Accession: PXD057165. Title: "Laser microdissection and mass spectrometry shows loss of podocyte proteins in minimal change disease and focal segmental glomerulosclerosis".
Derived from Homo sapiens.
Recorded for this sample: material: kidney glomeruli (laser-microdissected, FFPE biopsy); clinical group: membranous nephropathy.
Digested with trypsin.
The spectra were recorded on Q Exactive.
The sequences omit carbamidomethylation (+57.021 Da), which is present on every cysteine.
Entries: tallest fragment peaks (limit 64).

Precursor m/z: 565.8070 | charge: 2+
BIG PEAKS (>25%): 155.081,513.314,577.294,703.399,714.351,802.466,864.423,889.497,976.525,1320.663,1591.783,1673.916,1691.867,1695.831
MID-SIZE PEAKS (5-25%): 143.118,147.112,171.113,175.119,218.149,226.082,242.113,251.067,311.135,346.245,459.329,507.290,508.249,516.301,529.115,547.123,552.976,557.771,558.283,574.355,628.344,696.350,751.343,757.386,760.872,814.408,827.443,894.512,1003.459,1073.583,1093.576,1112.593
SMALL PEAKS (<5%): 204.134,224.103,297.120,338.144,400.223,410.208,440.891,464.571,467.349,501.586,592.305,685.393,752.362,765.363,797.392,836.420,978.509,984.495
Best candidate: GPSSVEDIKAK
Certainty: almost certain
Other candidates: none
PTMs: none; Chemical formula: C48H83N13O18; Intensity explained: 31%; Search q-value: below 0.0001; From protein: Nucleophosmin (NPM1, P06748); Order taken from the database: none
Explained peaks: 147.112 (y1) | 155.081 (b2) | 218.149 (y2) | 224.103 (b3-H2O) | 242.113 (b3) | 311.135 (b4-H2O) | 346.245 (y3) | 410.208 (b5-H2O) | 459.329 (y4) | 574.355 (y5) | 685.393 (y6-H2O) | 703.399 (y6) | 802.466 (y7) | 889.497 (y8) | 976.525 (y9) | 984.495 (b10) | 1073.583 (y10)